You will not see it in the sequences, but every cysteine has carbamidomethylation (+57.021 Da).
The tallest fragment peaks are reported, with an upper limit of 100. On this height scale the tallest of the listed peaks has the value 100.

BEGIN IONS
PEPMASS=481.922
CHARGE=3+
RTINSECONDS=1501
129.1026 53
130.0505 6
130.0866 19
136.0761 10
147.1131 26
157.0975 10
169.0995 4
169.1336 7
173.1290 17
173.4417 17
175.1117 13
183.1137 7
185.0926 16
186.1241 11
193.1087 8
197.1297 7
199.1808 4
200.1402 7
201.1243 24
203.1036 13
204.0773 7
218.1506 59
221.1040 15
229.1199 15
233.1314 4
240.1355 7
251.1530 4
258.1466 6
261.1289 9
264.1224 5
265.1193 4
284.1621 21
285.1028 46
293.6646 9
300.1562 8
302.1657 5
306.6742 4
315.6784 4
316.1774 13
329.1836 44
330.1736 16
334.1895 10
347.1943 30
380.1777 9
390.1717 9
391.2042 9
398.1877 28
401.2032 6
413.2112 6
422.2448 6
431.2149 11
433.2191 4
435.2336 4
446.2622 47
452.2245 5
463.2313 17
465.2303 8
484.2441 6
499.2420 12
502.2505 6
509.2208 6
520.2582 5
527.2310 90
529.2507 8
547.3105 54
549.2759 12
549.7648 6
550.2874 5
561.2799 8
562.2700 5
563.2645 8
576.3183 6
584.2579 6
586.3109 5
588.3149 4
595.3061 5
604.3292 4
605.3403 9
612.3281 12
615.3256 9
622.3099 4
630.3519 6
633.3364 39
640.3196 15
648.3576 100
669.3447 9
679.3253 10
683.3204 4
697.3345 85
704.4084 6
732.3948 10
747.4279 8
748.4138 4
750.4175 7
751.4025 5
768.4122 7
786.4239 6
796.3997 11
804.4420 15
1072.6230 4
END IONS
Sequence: HM(+15.99)LELGVTTVEAK
Confidence: 99%
Formula: C62H106N16O21S | Monoisotopic mass: 1442.7439 Da | Share of listed intensity explained: 71% | Bond coverage: 11 of 12 | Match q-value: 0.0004 | Protein match: Imidazolonepropionase (hutI, Q8RFG1) | Organism: Fusobacterium nucleatum | Residues the ladder does not order: H1-M2
Fragment assignments:
y1-H2O+	129.1026
y1-NH3+	130.0866
y1+	147.1131
internal-GV	157.0975
internal-TT-H2O	185.0926
y2-H2O+	200.1402
y2-NH3+	201.1243
internal-TT	203.1036
y2+	218.1506
b2-CH4SO+	221.1040
internal-VE	229.1199
internal-M(+15.99)L-CO	233.1314
internal-GVT-H2O	240.1355
internal-GVT	258.1466
internal-M(+15.99)L	261.1289
b4++	264.1224
b2+	285.1028
internal-ELG	300.1562
y6-H2O++	315.6784
y3-H2O+	329.1836
b3-CH4SO+	334.1895
y3+	347.1943
b3-H2O+	380.1777
internal-M(+15.99)LE	390.1717
b3+	398.1877
internal-TVEA	401.2032
internal-TTVE	431.2149
y4+	446.2622
b4-CH4SO+	463.2313
b4-H2O+	509.2208
b4+	527.2310
y5+	547.3105
b5-CH4SO+	576.3183
b5-H2O+	622.3099
y6-H2O+	630.3519
b6-CH4SO+	633.3364
b5+	640.3196
y6+	648.3576
a6+	669.3447
b6-H2O+	679.3253
b6+	697.3345
y7+	747.4279
a7+	768.4122
b7+	796.3997
y8+	804.4420

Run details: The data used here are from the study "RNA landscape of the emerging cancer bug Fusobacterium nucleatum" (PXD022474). Sample from Fusobacterium nucleatum subsp. nucleatum ATCC 23726. Sample conditions: strain: ATCC 23726. Cleavage enzyme: trypsin. Run on Orbitrap Fusion, fragmented with HCD.